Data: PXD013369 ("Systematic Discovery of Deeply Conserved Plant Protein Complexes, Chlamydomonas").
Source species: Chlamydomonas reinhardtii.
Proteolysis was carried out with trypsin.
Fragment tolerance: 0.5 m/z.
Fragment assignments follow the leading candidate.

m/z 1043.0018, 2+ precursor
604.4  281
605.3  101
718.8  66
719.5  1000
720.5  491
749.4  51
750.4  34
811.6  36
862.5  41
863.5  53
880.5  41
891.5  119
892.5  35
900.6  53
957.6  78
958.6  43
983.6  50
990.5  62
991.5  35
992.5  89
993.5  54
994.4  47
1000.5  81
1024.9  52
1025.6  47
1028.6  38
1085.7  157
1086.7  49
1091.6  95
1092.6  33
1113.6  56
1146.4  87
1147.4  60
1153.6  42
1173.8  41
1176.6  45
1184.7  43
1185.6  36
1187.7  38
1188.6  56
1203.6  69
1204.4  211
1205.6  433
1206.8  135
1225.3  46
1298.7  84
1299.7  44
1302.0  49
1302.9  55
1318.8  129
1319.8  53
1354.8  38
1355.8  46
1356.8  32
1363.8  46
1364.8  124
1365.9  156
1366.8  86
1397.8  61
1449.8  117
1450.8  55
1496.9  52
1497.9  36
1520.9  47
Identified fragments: 749.4 b7-H2O | 862.5 b8-H2O | 863.5 b8-NH3 | 880.5 b8 | 891.5 y8 | 892.5 y8 13C | 990.5 y9 | 991.5 y9 13C | 1091.6 y10 | 1092.6 y10 13C | 1176.6 b11-H2O | 1187.7 y11-H2O | 1188.6 y11-NH3 | 1205.6 y11 | 1206.8 y11 13C | 1318.8 y12 | 1319.8 y12 13C | 1449.8 y13 | 1450.8 y13 13C | 1520.9 y14
ID: SYVNTAMINTVNEM[+15.9949]LAAAR, 90%
Mods: oxidation on M14
Chemical formula: C87H145N25O30S2
Error: -6.7 ppm
Share of listed intensity explained: 27%
Bond coverage: 7 of 18
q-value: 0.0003
Taxon: Chlamydomonas reinhardtii
Measured neutral mass: 2083.989 Da
Stretches of unproven order: S1-T5, N12-R19